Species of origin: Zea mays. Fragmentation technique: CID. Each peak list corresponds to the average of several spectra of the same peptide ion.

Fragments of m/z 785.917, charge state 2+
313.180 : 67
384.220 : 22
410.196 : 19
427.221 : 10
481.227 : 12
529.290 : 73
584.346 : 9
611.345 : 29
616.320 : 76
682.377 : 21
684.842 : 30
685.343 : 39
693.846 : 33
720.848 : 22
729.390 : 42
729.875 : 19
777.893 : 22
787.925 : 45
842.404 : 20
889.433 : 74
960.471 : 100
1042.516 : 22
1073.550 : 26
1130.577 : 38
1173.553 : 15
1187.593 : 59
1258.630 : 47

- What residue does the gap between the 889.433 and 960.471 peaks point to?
  Gap of 71.038 observed, consistent with residue mass 71.037 for alanine (A).

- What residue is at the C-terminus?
  K, lysine.

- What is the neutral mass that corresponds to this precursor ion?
  In daltons, 1569.819, from (m/z − 1.00728) × 2.

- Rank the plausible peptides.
  IAQAGGLAC[+57.0215]LSPDGLK
ID confidence: 0.99
Other possibilities: none

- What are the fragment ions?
  960.471 (y9), 616.320 (y6), 889.433 (y8), 529.290 (y5), 313.180 (b3), 1187.593 (y12), 1258.630 (y13), 685.343 (y14-NH3++), 1130.577 (y11), 693.846 (y14++), 684.842 (y14-H2O++), 611.345 (b7), 1073.550 (y10), 720.848 (y15-NH3++), 384.220 (b4), 1042.516 (b11), 682.377 (b8), 842.404 (b9), 481.227 (b6-NH3)

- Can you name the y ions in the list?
  y5, y6, y8, y9, y10, y11, y12, y13 and y14.

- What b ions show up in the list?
  b3, b4, b7, b8, b9 and b11.

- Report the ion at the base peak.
  m/z 960.471 is y9: the last 9 residues (ACLSPDGLK), charge 1+.

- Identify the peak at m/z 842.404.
  For m/z 842.404, the assignment is b9: the first 9 residues (IAQAGGLAC), charge 1+.